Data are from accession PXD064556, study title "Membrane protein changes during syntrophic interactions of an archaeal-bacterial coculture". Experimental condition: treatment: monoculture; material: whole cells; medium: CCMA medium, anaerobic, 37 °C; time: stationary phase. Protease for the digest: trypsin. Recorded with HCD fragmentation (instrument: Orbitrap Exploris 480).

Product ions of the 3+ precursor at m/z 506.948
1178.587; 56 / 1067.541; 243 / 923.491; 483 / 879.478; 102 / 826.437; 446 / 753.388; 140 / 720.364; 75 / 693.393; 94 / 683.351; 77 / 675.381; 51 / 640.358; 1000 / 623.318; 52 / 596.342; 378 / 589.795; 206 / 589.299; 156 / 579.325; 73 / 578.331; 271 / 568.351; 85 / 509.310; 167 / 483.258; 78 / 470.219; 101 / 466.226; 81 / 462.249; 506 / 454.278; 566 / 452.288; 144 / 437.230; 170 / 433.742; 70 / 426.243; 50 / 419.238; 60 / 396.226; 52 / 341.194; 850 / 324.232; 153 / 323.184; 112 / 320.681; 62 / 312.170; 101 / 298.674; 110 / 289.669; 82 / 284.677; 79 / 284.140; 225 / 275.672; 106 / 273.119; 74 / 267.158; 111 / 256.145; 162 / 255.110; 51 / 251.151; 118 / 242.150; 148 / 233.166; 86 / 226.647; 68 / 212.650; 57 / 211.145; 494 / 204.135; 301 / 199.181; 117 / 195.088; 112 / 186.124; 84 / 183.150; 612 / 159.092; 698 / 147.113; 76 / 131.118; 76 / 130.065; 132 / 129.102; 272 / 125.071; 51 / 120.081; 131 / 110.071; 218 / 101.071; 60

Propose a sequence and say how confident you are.
PLIQGSPWWIHGK
How sure: firm, 99%

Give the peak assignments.
imm Q = 101.071, imm H = 110.071, y(1)-H2O = 129.102, y(1) = 147.113, imm W = 159.092, a(2) = 183.150, y(2)-H2O = 186.124, internal HG = 195.088, y(2) = 204.135, b(2) = 211.145, internal IQ = 242.150, internal IH = 251.151, internal QGS-H2O = 255.110, internal PW-CO = 256.145, internal QGS = 273.119, internal PW = 284.140, y(5)-NH3++ = 312.170, y(5)++ = 320.681, y(3)-H2O = 323.184, b(3) = 324.232, y(3) = 341.194, internal WIH = 437.230, b(4) = 452.288, y(4) = 454.278, y(7)++ = 462.249, internal PWW = 470.219, b(5) = 509.310, a(6) = 568.351, b(6)-H2O = 578.331, y(10)-H2O++ = 589.299, y(10)-NH3++ = 589.795, b(6) = 596.342, y(5) = 640.358, b(7)-H2O = 675.381, b(7) = 693.393, internal PWWIH = 720.364, y(6) = 826.437, b(8) = 879.478, y(7) = 923.491, y(9) = 1067.541, y(10)-NH3 = 1178.587

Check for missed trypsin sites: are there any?
None.

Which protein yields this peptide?
RNA 2'-O-methyl modification protein (NOP5/NOP56) (MMP0596, Q6LZM8, Methanococcus maripaludis), residues 313 to 325.

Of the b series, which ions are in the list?
b2, b3, b4, b5, b6, b7 and b8.